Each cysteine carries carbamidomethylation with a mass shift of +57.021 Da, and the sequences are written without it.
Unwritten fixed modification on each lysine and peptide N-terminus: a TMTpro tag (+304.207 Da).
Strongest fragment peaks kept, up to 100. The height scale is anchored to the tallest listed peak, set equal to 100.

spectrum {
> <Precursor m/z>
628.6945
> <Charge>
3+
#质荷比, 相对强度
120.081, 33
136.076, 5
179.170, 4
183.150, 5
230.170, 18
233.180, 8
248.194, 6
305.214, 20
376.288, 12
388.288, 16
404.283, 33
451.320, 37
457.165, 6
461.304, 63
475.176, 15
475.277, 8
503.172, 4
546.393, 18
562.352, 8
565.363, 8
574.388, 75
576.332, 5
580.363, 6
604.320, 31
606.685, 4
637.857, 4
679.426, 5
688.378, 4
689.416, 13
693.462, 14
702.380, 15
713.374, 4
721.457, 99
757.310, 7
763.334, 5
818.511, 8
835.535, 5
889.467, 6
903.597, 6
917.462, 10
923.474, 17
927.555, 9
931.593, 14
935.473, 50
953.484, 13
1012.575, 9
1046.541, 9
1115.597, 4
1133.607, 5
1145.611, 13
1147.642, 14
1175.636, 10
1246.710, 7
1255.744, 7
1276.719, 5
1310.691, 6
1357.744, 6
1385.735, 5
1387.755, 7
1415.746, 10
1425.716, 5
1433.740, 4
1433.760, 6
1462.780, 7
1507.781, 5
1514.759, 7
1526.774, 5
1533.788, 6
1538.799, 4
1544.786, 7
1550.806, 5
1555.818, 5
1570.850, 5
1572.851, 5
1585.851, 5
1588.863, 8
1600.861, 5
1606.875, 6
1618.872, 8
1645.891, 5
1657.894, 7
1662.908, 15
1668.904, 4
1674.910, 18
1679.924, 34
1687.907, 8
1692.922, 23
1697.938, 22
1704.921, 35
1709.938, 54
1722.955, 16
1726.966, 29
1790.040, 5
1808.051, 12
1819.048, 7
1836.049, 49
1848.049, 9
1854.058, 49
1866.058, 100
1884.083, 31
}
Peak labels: y1 +K 451.320, y2 +E(+23.96) 604.320, y5 +SYV 953.484, y8 +FPI 1310.691, b1 +V 404.283, b2 +G 461.304, b3 +I 574.388, b4 +F 721.457, b5 +P 818.511, b6 +I 931.593, b10 1433.760, y5-H2O 935.473, y7-H2O 1145.611, y10-H2O 1462.780, b10-H2O 1415.746, a1 376.288, a3 546.393, a4 693.462, a6 903.597, int. SYVE(+23.96) 503.172, imm F 120.081, imm Y 136.076, cleaved tag 305.214
Proposed sequence: VGIFPISYVEK and an aluminium ion in place of three protons (+23.958 Da), position not fixed by the fragments
ID confidence: strong
Other contenders: none
From protein: Sorbin and SH3 domain-containing protein 2 isoform X1 (SORBS2, A0A9F5MUI1)
Protein positions: 743-753
Precursor neutral mass: 1883.062 Da

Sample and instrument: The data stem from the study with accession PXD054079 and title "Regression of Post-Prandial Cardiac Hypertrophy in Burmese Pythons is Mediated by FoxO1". The sample was prepared from Python bivittatus. Sample details: material: heart ventricle tissue; mixed: pooled feeding timepoints (TMT multiplex). Digested with trypsin. Instrument used: Q Exactive HF-X. Processing: isotope clusters collapsed and converted to charge 1; other peaks left as measured.